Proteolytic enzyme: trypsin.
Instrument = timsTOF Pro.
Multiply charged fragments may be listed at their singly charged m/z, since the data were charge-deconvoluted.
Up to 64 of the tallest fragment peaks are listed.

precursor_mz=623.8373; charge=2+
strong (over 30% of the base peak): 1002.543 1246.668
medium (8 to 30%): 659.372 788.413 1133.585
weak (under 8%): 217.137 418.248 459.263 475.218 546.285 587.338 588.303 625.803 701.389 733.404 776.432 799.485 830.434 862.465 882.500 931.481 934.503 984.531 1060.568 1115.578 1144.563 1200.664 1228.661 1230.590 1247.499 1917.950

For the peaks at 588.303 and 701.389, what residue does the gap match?
The two peaks differ by 113.086; this matches leucine or isoleucine (L/I), residue mass 113.084.

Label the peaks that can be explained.
- 546.285: y4
- 659.372: y5
- 788.413: y6
- 1002.543: y7
- 1133.585: y8
- 459.263: b3
- 588.303: b4
- 701.389: b5
- 830.434: b6
- 984.531: y7-18
- 1115.578: y8-18
- 217.137: a2
- 1246.668: p
- 475.218: internal-MK[hydroxyisobutyryl]E

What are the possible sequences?
LMK[hydroxyisobutyryl]ELEEIR, 90%